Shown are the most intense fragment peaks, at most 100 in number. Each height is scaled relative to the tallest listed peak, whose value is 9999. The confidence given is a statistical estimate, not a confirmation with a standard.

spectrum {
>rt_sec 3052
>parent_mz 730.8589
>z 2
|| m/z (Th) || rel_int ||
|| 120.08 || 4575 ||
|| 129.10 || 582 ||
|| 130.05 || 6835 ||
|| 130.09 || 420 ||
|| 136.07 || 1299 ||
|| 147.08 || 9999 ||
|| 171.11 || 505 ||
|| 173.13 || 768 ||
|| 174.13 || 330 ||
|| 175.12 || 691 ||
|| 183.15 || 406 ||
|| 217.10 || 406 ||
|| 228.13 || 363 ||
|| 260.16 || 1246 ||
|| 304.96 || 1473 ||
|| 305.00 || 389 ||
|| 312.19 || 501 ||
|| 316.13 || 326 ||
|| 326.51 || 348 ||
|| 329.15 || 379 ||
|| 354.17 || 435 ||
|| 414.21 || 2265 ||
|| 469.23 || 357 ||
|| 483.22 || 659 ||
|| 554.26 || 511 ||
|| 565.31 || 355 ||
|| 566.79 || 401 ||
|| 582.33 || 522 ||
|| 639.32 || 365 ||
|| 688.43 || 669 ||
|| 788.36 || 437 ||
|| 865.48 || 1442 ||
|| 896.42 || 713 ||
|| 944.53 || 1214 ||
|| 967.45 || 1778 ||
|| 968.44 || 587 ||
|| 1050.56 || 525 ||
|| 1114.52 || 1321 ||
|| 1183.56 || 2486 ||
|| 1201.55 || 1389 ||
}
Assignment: YIHPQQEAFSIQ - 99%
Modified residues: none
Molecular formula: C67H97N17O20
Calculated mass: 1459.7096 Da
Error: -4.3 ppm
Bond coverage: 7 of 11
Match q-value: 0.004
Protein's organism: Mus musculus
Annotation: 120.08 (imm(F)), 130.05 (y(1)-NH3), 136.07 (imm(Y)), 147.08 (y(1)), 260.16 (y(2)), 329.15 (internal-QEA), 354.17 (internal-PQQ), 414.21 (b(3)), 483.22 (internal-PQQE), 554.26 (internal-PQQEA), 565.31 (y(5)), 639.32 (b(5)), 896.42 (b(7)), 967.45 (b(8)), 1114.52 (b(9)), 1183.56 (b(10)-H2O), 1201.55 (b(10))

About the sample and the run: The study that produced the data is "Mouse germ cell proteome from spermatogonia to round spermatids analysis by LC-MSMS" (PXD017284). The sample was taken from Mus musculus. Experimental condition: material: male germ cells; fraction: fraction 5. Enzymatic digestion was performed using trypsin. MS instrument: Q Exactive HF | fragmentation: HCD.